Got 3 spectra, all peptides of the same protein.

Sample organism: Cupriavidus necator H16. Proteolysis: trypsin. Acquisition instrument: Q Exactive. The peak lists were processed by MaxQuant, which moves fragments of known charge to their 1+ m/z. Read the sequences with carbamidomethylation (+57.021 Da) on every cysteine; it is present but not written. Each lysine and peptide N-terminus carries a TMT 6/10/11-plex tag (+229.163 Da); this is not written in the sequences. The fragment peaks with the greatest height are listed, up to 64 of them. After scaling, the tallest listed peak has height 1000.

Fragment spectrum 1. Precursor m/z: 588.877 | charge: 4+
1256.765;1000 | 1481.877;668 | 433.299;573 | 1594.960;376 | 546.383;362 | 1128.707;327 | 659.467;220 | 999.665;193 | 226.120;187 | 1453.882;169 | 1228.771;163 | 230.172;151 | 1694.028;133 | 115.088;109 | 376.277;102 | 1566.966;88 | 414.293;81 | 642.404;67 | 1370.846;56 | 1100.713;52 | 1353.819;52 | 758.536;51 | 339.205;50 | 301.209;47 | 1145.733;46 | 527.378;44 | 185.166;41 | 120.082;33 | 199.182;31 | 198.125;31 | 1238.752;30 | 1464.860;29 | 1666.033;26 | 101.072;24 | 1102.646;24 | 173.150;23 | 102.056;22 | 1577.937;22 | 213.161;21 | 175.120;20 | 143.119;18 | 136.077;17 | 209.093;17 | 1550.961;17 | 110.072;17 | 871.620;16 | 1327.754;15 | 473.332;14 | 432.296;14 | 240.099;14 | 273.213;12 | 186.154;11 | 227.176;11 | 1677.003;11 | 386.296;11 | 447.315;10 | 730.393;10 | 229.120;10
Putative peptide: ALIDKEQPQLVILGK (99%)
Fragment ions: 101.072 [imm(Q)], 102.056 [imm(E)], 185.166 [int(LV-28)], 198.125 [int(QP-28)], 199.182 [int(LI-28)], 213.161 [int(LV)], 226.120 [int(QP)], 227.176 [int(LI)], 229.120 [int(ID)], 230.172 [tag ion], 273.213 [a1], 301.209 [b1], 339.205 [int(PQL)], 376.277 [y1], 386.296 [a2], 414.293 [b2], 433.299 [y2], 527.378 [b3], 546.383 [y3], 642.404 [b4], 659.467 [y4], 730.393 [int(DKEQ)], 758.536 [y5], 871.620 [y6], 999.665 [b5], 1100.713 [a6], 1128.707 [b6], 1228.771 [a7], 1238.752 [b7-18], 1256.765 [b7], 1353.819 [b8], 1453.882 [a9], 1464.860 [b9-17], 1481.877 [b9], 1566.966 [a10], 1577.937 [b10-17], 1594.960 [b10], 1666.033 [a11], 1677.003 [b11-17], 1694.028 [b11]

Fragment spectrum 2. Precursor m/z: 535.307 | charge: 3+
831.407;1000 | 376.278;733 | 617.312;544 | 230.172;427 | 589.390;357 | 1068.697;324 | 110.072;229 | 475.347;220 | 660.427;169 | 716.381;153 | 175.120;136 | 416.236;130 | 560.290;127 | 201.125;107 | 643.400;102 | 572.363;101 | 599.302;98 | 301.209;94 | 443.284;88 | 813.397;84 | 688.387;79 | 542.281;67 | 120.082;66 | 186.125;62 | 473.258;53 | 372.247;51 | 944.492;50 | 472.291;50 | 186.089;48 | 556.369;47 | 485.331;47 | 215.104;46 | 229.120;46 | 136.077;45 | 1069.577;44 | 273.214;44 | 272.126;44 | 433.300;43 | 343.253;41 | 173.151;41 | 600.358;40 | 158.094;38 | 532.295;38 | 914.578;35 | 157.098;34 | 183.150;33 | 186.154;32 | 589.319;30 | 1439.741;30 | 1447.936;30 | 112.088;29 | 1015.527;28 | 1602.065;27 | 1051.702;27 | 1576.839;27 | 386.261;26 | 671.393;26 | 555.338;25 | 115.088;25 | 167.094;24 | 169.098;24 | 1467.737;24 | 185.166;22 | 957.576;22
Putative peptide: ADGSGVDLANVK (99%)
Fragment ions: 157.098 [int(GV)], 158.094 [int(AN-28)], 186.089 [int(AN)], 201.125 [int(DL-28)], 215.104 [int(VD)], 229.120 [int(DL)], 230.172 [tag ion], 272.126 [int(GVD)], 273.214 [a1], 301.209 [b1], 376.278 [y1], 416.236 [b2], 473.258 [b3], 475.347 [y2], 532.295 [a4], 542.281 [b4-18], 560.290 [b4], 572.363 [y3-17], 589.319 [a5], 589.390 [y3], 599.302 [b5-18], 617.312 [b5], 643.400 [y4-17], 660.427 [y4], 688.387 [a6], 716.381 [b6], 813.397 [b7-18], 831.407 [b7], 944.492 [b8], 1015.527 [b9]

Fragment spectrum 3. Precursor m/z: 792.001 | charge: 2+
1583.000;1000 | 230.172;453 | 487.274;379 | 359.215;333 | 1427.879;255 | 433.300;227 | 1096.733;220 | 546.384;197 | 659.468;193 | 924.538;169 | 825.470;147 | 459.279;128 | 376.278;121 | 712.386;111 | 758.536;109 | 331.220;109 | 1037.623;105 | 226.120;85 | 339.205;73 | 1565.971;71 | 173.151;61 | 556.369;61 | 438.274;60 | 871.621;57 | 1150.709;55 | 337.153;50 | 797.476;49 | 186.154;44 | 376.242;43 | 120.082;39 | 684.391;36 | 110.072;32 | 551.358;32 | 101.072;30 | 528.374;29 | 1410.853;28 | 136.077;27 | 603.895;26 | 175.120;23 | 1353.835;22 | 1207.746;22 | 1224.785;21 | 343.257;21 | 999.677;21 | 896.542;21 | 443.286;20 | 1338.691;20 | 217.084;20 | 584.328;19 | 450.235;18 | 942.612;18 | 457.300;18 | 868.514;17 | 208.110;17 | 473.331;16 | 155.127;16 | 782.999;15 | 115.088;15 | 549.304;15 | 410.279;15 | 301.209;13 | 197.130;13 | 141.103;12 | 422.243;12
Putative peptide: EQPQLVILGK (99%)
Fragment ions: 101.072 [imm(Q)], 226.120 [int(QP)], 230.172 [tag ion], 331.220 [a1], 339.205 [int(PQL)], 359.215 [b1], 376.278 [y1], 433.300 [y2], 438.274 [int(PQLV)], 459.279 [a2], 487.274 [b2], 528.374 [y3-18], 546.384 [y3], 551.358 [int(PQLVI)], 584.328 [b3], 659.468 [y4], 684.391 [a4], 712.386 [b4], 758.536 [y5], 782.999 [p-18^2+], 797.476 [a5], 825.470 [b5], 871.621 [y6], 896.542 [a6], 924.538 [b6], 999.677 [y7], 1037.623 [b7], 1096.733 [y8], 1150.709 [b8], 1224.785 [y9], 1583.000 [p]

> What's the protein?
Electron transfer flavoprotein subunit beta (fixA, Q0KDG0).

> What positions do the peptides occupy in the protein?
ADGSGVDLANVK (21-32), ALIDKEQPQLVILGK (103-117), EQPQLVILGK (108-117).

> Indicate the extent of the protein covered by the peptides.
In residues: 27 of 249, or 11%.